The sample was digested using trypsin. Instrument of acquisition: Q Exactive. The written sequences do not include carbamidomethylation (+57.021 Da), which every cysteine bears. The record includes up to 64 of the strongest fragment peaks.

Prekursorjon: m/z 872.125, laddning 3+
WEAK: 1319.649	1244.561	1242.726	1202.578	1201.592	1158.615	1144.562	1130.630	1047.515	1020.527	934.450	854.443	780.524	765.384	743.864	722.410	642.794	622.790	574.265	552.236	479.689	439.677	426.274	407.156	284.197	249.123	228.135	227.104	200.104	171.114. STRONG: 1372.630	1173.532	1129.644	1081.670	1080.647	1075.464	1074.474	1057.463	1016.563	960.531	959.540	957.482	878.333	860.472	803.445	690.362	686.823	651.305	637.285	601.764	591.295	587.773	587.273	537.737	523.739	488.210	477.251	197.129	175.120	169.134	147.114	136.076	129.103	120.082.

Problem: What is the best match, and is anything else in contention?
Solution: YFHSNDNPVVAGALLGVGIVNCGIK, near certain

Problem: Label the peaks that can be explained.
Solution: 120.08 is imm(F); 129.10 is y1-H2O; 136.08 is imm(Y); 147.11 is y1; 169.13 is internal PV-CO; 171.11 is internal VA; 197.13 is internal PV; 200.10 is internal AGA; 228.14 is internal VAG; 284.20 is internal LLG; 439.68 is b7 2+; 477.25 is y4; 479.69 is b8-NH3 2+; 488.21 is b8 2+; 537.74 is b9 2+; 574.27 is y5-NH3; 587.27 is b10 2+; 587.77 is b10 2+ isotope; 591.30 is y5; 622.79 is b11 2+; 642.79 is b12-NH3 2+; 651.31 is b12 2+; 686.82 is b13 2+; 690.36 is y6; 803.45 is y7; 860.47 is y8; 878.33 is b7; 959.54 is y9; 1016.56 is y10; 1074.47 is b9; 1129.64 is y11; 1173.53 is b10; 1242.73 is y12; 1244.56 is b11; 1372.63 is b13

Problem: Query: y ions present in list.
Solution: y1, y4, y5, y6, y7, y8, y9, y10, y11 and y12.

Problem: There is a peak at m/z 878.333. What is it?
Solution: Peak at m/z 878.333, assigned b7: the first 7 residues (YFHSNDN), charge 1+.

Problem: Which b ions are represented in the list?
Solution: b7, b8, b9, b10, b11, b12 and b13.

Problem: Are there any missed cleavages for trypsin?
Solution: Missed sites: 0.